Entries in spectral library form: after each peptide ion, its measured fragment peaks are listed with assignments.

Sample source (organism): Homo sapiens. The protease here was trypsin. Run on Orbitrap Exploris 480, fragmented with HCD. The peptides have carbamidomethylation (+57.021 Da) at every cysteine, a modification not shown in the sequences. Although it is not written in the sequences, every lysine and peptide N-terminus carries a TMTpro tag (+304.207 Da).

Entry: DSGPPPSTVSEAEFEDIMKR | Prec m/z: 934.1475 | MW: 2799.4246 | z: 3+
• (116.071, 4)
• (120.081, 4) [imm. F]
• (155.081, 8) [int(GP)]
• (175.119, 25) [y1]
• (195.113, 4) [int(PP)]
• (230.170, 26)
• (242.113, 4) [int(SGP)]
• (305.214, 10) [cleaved tag]
• (331.177, 21)
• (365.182, 5)
• (379.704, 11)
• (388.288, 4)
• (420.241, 36) [b1]
• (426.276, 15) [y4^2+]
• (428.230, 9)
• (479.278, 5) [a2]
• (483.789, 4) [y5^2+]
• (504.259, 4)
• (507.273, 17) [b2]
• (513.265, 6)
• (536.300, 5) [a3]
• (546.284, 8) [b3-H2O]
• (562.799, 4)
• (563.294, 6)
• (564.294, 100) [b3]
• (590.394, 4) [y2-NH3]
• (607.421, 4) [y2]
• (621.845, 5) [y7^2+]
• (661.347, 33) [b4]
• (694.420, 6)
• (695.421, 6)
• (696.426, 9)
• (721.435, 4) [y3-NH3]
• (721.886, 4) [y9^2+]
• (738.461, 7) [y3]
• (758.400, 4) [b5]
• (851.545, 28) [y4]
• (942.485, 6) [b7]
• (949.548, 4) [y5-NH3]
• (966.572, 11) [y5]
• (1022.023, 7) [y15^2+]
• (1025.522, 8) [b8-H2O]
• (1043.533, 6) [b8]
• (1062.043, 3) [y16-NH3^2+]
• (1070.549, 17) [y16^2+]
• (1095.616, 8) [y6]
• (1119.076, 10) [y17^2+]
• (1142.605, 5) [b9]
• (1242.684, 16) [y7]
• (1286.641, 5)
• (1313.651, 3)
• (1314.152, 7)
• (1322.157, 9)
• (1322.658, 17)
• (1371.726, 10) [y8]
• (1442.763, 14) [y9]
• (1504.720, 3)
• (1571.805, 6) [y10]
• (1658.837, 20) [y11]
• (1757.905, 6) [y12]
• (1858.953, 4) [y13]
• (1945.984, 4) [y14]
• (2043.037, 8) [y15]
• (2140.085, 6) [y16]
How sure: very high, 99%

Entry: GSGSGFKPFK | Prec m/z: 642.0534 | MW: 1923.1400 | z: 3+
• (110.071, 9)
• (120.081, 9) [imm. F]
• (136.076, 11)
• (173.149, 9)
• (175.119, 8)
• (230.170, 78)
• (272.172, 5)
• (305.214, 46) [cleaved tag]
• (362.236, 11) [b1]
• (388.288, 32)
• (449.268, 6) [b2]
• (451.320, 41) [y1]
• (461.304, 4)
• (466.278, 4)
• (506.289, 6) [b3]
• (538.313, 5)
• (539.318, 5)
• (540.323, 10)
• (565.327, 4) [a4]
• (593.322, 10) [b4]
• (598.388, 12) [y2]
• (601.363, 11)
• (615.360, 16) [b7^2+]
• (650.342, 14) [b5]
• (694.437, 6)
• (695.441, 100) [y3]
• (769.417, 19) [a6]
• (797.411, 22) [b6]
• (810.472, 4)
• (814.438, 25)
• (847.995, 7)
• (884.014, 20)
• (884.515, 31)
• (885.017, 42)
• (915.460, 4)
• (919.477, 7)
• (921.476, 5)
• (925.505, 5)
• (970.617, 6)
• (971.620, 6)
• (972.626, 10)
• (1000.549, 7)
• (1044.586, 5)
• (1045.595, 6)
• (1046.602, 7)
• (1072.588, 21)
• (1073.591, 26)
• (1074.595, 36)
• (1229.715, 4) [b7]
• (1317.714, 4)
• (1318.718, 5)
• (1463.815, 6)
• (1464.820, 8)
• (1537.857, 5)
• (1538.861, 8)
• (1539.868, 11)
• (1591.875, 4)
• (1593.884, 5)
• (1595.890, 6)
• (1597.892, 7)
• (1609.895, 34)
• (1611.902, 30)
• (1613.911, 55)
• (1615.911, 37)
How sure: very high, 99%

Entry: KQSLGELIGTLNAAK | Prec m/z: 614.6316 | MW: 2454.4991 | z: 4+
• (113.071, 2)
• (115.086, 1)
• (141.066, 3) [int(GT-H2O)]
• (158.092, 5) [int(NA-CO)]
• (159.076, 3) [int(GT)]
• (186.087, 5) [int(NA)]
• (187.071, 3) [int(GE)]
• (187.144, 4) [int(TL-CO)]
• (199.180, 2)
• (215.139, 2) [int(TL)]
• (226.155, 4)
• (228.134, 5) [int(LN)]
• (230.170, 9)
• (254.150, 7) [int(IGT-H2O)]
• (272.160, 1) [int(IGT)]
• (299.171, 2) [int(LNA)]
• (305.214, 4) [cleaved tag]
• (325.187, 2)
• (369.261, 2) [b1^2+]
• (388.287, 3)
• (433.290, 4) [b2^2+]
• (450.316, 2)
• (451.319, 38) [y1]
• (457.240, 2)
• (467.801, 2) [b3-H2O^2+]
• (476.807, 9) [b3^2+]
• (519.351, 2)
• (521.354, 2)
• (522.356, 39) [y2]
• (533.348, 14) [b4^2+]
• (561.359, 2)
• (561.859, 15) [b5^2+]
• (568.361, 2)
• (593.393, 15) [y3]
• (603.378, 2)
• (612.383, 11)
• (625.879, 10)
• (626.380, 100) [b6^2+]
• (668.925, 11)
• (673.917, 3) [b7-H2O^2+]
• (682.421, 7)
• (682.922, 75) [b7^2+]
• (690.409, 5) [y4-NH3]
• (707.436, 17) [y4]
• (718.405, 2)
• (725.468, 3)
• (738.964, 2)
• (739.465, 15) [b8^2+]
• (767.474, 2)
• (767.975, 14) [b9^2+]
• (796.487, 3)
• (804.501, 3)
• (808.992, 2)
• (809.493, 15) [b10-H2O^2+]
• (818.499, 5) [b10^2+]
• (1094.630, 2)
• (1095.632, 3)
• (1096.636, 5)
• (1181.726, 2)
• (1207.710, 2)
• (1208.715, 2)
• (1209.721, 4)
• (1322.805, 2)
• (1462.861, 2)
How sure: very high, 99%

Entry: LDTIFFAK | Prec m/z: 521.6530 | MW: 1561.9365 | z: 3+
• (110.071, 9)
• (120.081, 100) [imm. F]
• (136.076, 3)
• (173.150, 2)
• (175.119, 1)
• (191.118, 3)
• (230.170, 15)
• (267.149, 5)
• (305.215, 7) [cleaved tag]
• (317.198, 1)
• (323.226, 2)
• (388.288, 2)
• (390.304, 3) [a1]
• (418.299, 8) [b1]
• (451.320, 25) [y1]
• (452.284, 1)
• (489.336, 2)
• (504.347, 1) [y2-H2O]
• (531.383, 2)
• (533.326, 17) [b2]
• (590.347, 3)
• (590.383, 1)
• (606.380, 3) [a3]
• (616.363, 8) [b3-H2O]
• (634.374, 27) [b3]
• (636.411, 1)
• (644.466, 1)
• (669.426, 7) [y3]
• (675.437, 1)
• (703.434, 1)
• (719.463, 5) [a4]
• (729.447, 3) [b4-H2O]
• (747.458, 14) [b4]
• (816.497, 1) [y4]
• (866.531, 1) [a5]
• (894.528, 3) [b5]
How sure: very high, 99%